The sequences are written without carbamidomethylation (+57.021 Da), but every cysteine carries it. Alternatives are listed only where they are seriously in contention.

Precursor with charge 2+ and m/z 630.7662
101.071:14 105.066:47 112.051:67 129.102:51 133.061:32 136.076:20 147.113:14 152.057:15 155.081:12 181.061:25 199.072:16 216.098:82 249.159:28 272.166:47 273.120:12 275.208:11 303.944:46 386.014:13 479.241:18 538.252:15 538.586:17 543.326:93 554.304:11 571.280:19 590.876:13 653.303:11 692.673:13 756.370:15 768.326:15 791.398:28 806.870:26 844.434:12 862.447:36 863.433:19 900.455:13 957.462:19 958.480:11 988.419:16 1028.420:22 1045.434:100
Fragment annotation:
y1 +N: 133.061
y6: 653.303
y7 +D: 768.326
y9 +GY: 988.419
y10 +G: 1045.434
b2 +SQ: 216.098
b3 +G: 273.120
y10-NH3: 1028.420
b2-NH3: 199.072
imm Q: 101.071
imm Y: 136.076
Candidate: SQGGYDRYSGGN (0.85) or something unlisted (0.15)
Mods: none
Chemical formula: C51H73N17O21
Monoisotopic mass: 1259.5167 Da
Share of listed intensity explained: 31%
Bond coverage: 5 of 11
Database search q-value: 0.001
Organism: Mus musculus

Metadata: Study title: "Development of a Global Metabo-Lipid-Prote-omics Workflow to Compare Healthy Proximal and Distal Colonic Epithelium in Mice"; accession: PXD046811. This one is from Mus musculus. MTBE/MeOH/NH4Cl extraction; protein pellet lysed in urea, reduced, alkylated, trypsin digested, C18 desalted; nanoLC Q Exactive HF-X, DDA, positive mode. Experimental condition: genotype: wild type; health: healthy. Proteins were proteolysed with trypsin. Instrument and fragmentation method: Q Exactive HF-X, HCD.